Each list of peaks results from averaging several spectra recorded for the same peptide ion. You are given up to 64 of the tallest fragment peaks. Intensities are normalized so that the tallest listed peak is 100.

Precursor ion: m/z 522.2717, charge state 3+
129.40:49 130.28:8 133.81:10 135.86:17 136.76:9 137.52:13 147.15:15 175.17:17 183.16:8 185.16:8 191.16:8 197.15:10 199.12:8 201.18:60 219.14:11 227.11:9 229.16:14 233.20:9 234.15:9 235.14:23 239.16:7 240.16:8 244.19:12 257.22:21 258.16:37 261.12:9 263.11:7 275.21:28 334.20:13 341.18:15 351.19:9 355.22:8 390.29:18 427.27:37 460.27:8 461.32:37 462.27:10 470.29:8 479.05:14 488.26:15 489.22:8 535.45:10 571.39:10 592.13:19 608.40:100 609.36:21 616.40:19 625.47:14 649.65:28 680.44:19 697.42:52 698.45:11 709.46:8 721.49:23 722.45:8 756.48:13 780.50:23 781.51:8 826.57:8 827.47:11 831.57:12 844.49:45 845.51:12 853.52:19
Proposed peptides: {"DLKPENFLFADQK": 0.99}
Modifications: none
Elemental formula: C72H109N17O22
Matched intensity: 42%
Backbone bonds with an ion: 8 of 12
Interpreted peaks: 147.15: y1; 275.21: y2; 390.29: y3; 461.32: y4; 608.40: y5; 721.49: y6; 229.16: b2; 697.42: b6; 844.49: b7; 257.22: y2-H2O; 470.29: b8-H2O++; 201.18: a2; 462.27: y4 13C; 609.36: y5 13C; 698.45: b6 13C; 722.45: y6 13C; 845.51: b7 13C

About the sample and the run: The material is from Zea mays. Note that fragmentation was by HCD. Fragment m/z values are accurate only to about 0.5.